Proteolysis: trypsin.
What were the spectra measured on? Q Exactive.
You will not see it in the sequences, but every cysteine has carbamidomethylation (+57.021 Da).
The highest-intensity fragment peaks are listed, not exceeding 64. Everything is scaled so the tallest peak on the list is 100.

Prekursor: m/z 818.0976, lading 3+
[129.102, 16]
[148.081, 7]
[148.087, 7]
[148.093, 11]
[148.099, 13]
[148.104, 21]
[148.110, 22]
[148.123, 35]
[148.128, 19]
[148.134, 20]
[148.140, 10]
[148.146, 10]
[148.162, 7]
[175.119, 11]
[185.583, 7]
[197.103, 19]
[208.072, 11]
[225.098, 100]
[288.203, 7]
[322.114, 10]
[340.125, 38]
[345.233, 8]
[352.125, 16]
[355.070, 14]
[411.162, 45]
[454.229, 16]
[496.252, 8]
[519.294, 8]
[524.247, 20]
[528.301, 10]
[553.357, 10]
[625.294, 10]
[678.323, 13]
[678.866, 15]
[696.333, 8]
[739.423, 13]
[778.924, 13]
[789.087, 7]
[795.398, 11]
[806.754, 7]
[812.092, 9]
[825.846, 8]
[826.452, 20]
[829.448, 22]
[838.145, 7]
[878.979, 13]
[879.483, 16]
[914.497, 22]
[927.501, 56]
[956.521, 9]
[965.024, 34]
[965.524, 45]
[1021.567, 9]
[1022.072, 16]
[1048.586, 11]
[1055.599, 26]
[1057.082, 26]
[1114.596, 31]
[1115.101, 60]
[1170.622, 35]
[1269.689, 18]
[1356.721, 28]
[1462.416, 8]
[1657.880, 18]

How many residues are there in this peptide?
23 residues in total.

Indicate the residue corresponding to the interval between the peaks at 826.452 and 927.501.
The residue matching the gap of 101.049 is threonine (T), residue mass 101.048.

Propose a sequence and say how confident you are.
SHDALTAVTSLSVDKTSGEKHLR
Conf.: 99%
Also possible: nothing close

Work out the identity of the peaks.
{"b(2)": 225.098, "y(21)^2 iso1": 1115.101, "y(8)": 927.501, "y(18)^2 iso1": 965.524, "b(4)": 411.162, "b(3)": 340.125, "y(10)": 1170.622, "y(18)^2": 965.024, "y(21)^2": 1114.596, "y(12)": 1356.721, "y(9)": 1055.599, "y(20)^2": 1057.082, "y(17)^2": 914.497, "y(15)^2": 829.448, "y(7)": 826.452, "b(5)": 524.247, "a(2)": 197.103, "y(11)": 1269.689, "y(15)": 1657.880, "y(16)^2 iso1": 879.483, "y(19)^2 iso1": 1022.072, "y(12)^2": 678.866, "y(14)^2": 778.924, "y(16)^2": 878.979, "y(6)": 739.423, "b(7)-H2O": 678.323, "b(8)": 795.398, "y(1)": 175.119, "b(6)": 625.294, "b(3)-H2O": 322.114, "y(4)": 553.357, "y(9)^2": 528.301, "y(19)^2": 1021.567, "precursor-H2O^3": 812.092, "y(9)-H2O^2": 519.294, "a(5)": 496.252, "b(7)": 696.333, "y(22)^3": 789.087, "y(2)": 288.203}